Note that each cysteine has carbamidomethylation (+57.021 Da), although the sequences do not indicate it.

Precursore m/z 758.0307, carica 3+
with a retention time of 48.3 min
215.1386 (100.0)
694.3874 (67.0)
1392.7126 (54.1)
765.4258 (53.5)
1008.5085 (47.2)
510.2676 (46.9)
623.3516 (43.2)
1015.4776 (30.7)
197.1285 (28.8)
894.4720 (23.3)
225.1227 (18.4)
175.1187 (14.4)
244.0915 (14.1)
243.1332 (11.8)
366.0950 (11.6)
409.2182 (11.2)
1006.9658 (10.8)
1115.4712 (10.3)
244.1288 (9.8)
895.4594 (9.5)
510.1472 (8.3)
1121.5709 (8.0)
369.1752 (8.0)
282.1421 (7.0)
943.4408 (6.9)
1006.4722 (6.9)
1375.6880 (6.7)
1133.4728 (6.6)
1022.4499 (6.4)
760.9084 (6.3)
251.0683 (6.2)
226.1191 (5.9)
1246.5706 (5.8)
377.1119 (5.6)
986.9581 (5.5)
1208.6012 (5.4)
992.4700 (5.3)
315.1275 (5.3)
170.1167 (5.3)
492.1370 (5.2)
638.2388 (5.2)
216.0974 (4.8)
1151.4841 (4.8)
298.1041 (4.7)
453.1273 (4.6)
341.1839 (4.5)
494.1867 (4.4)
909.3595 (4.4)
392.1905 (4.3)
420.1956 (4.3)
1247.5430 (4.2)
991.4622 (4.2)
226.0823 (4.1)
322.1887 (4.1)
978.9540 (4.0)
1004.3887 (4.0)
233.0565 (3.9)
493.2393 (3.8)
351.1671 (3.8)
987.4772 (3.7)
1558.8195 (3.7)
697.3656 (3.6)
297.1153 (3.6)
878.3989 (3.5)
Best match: EIGSSM[+31.9898]DKPSSINEAAITSFR [probable, 85%]
Modified residues: dioxidation on M6; Elemental formula: C94H154N26O37S; Theoretical neutral mass: 2271.0689 Da; Intensity explained: 81%; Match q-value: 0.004; Precursor neutral mass: 2271.070 Da
Ions assigned: 215.1386 a2, 694.3874 y6, 1392.7126 y13, 765.4258 y7, 1008.5085 y9, 510.2676 y4, 623.3516 y5, 1015.4776 y19^2, 894.4720 y8, 225.1227 b2-18, 175.1187 y1, 244.0915 internal NE, 243.1332 b2, 366.0950 internal SM[+31.9898]D, 409.2182 y3, 1006.9658 y19-17^2, 244.1288 internal DK, 369.1752 b4-18, 282.1421 b3-18, 943.4408 y17^2, 1006.4722 y19-18^2, 1375.6880 y13-17, 1133.4728 b11-18, 760.9084 y14^2, 251.0683 internal SM[+31.9898], 1246.5706 b12-18, 986.9581 y18^2, 315.1275 internal NEA, 216.0974 internal NE-28, 1151.4841 b11, 453.1273 internal SSM[+31.9898]D, 341.1839 internal DKP, 392.1905 y3-17, 1247.5430 b12-17, 226.0823 internal NE-18, 322.1887 y2, 233.0565 internal SM[+31.9898]-18, 493.2393 y4-17

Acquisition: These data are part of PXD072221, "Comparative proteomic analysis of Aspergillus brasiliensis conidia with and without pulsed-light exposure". Source organism: Aspergillus brasiliensis CBS 101740. Proteins were proteolysed with trypsin. Tandem mass spectra were obtained on Q Exactive HF.